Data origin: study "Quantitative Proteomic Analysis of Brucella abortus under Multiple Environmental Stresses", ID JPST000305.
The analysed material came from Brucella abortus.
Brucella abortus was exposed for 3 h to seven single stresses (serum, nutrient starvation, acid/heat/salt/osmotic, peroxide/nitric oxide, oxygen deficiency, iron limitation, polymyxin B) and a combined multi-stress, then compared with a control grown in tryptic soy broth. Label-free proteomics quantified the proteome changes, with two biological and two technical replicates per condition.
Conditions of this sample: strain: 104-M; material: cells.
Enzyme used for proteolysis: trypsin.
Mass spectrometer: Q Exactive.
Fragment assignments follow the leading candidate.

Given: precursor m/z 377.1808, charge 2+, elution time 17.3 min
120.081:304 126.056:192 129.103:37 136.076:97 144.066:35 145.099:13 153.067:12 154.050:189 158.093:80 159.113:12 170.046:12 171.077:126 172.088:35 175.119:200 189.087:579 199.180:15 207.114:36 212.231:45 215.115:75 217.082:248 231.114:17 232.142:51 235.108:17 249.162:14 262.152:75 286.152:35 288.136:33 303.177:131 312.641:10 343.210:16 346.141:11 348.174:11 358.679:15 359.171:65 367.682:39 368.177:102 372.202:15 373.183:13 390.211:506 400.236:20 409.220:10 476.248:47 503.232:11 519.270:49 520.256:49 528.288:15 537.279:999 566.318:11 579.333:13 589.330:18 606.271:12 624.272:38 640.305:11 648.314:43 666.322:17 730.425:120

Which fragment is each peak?
y1 +R 175.119, y2 +G 232.142, y3 +A 303.177, y4 +S 390.211, y5 +F 537.279, y6 +E 666.322, b2 +SE 217.082, y1-NH3 158.093, y2-NH3 215.115, y3-NH3 286.152, y4-H2O 372.202, y4-NH3 373.183, y5-H2O 519.270, y5-NH3 520.256, y6-H2O 648.314, b3-H2O 346.141, a2 189.087, parent-H2O++ 368.177, int. FS-CO 207.114, int. FS 235.108, immonium F 120.081

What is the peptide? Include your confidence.
SEFSAGR
Estimated probability: 99%

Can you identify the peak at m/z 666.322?
The ion at m/z 666.322 is y6, corresponding to the last 6 residues (EFSAGR), charge 1+.

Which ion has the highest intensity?
The signal at m/z 537.279 corresponds to y5, namely the last 5 residues (FSAGR), charge 1+.

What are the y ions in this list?
y1, y2, y3, y4, y5 and y6.